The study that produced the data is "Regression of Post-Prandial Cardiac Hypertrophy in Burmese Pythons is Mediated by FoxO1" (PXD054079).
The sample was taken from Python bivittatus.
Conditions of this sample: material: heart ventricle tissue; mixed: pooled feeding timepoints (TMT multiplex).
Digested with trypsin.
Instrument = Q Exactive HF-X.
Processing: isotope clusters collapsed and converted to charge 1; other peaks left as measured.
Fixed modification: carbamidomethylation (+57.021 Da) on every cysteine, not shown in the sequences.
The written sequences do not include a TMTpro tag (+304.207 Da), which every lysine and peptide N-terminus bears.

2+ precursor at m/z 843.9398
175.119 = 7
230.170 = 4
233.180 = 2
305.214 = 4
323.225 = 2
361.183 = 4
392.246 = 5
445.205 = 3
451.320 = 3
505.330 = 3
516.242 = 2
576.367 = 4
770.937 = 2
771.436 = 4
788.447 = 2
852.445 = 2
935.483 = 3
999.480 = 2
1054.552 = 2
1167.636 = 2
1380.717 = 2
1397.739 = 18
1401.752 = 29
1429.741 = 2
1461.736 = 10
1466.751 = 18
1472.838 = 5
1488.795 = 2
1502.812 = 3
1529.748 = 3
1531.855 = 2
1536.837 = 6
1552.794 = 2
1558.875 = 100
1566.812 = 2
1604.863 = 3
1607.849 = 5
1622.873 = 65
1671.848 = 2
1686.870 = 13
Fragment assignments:
y1 175.12
y3 361.18
b1 392.25
b2 505.33
b3 576.37
b5 852.45
b6 999.48
y4-NH3 445.21
y7-CH4SO 771.44
b5-CH4SO 788.45
b6-CH4SO 935.48
prec 1686.87
whole tag 305.21
Possible sequences:
1) SLAM(+15.99)EM(+15.99)ILTGER (highly likely, 90%)
Modified residues: oxidation on M4 and oxidation on M6
Molecular formula: C64[13C]7H124N16[15N]2O24S2
Error: -0.1 ppm
Intensity explained: 15%
Bond coverage: 7 of 11
From protein: Enoyl-CoA hydratase, mitochondrial (ECHS1, A0A9F2Q4D5)
Position in protein: 159-170
Observed mass: 1685.865 Da
Stretches of unproven order: M4-E5, I7-T9, G10-E11